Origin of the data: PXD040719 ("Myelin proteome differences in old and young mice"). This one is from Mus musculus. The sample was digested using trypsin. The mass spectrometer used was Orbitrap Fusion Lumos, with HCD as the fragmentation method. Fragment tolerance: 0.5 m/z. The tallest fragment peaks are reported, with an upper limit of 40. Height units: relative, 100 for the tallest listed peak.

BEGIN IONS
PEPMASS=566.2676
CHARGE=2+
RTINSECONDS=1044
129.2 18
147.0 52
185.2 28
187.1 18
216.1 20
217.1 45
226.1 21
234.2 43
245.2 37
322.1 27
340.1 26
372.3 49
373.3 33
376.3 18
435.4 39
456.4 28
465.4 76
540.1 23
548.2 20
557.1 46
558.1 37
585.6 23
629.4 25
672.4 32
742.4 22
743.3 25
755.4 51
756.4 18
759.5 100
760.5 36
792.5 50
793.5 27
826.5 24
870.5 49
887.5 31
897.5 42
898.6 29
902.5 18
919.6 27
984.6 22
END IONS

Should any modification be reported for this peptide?
No, there is none to report.

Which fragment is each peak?
* 187.1 = y2 +PA
* 456.4 = y4 +LR
* 585.6 = y5 +E
* 672.4 = y6 +S
* 759.5 = y7 +S
* 887.5 = y8 +Q
* 245.2 = b2 +DE
* 742.4 = y7-NH3
* 217.1 = a2
* 557.1 = precursor-H2O²⁺
* 760.5 = y7+i

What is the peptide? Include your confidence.
  DEQSSELRPA: 0.99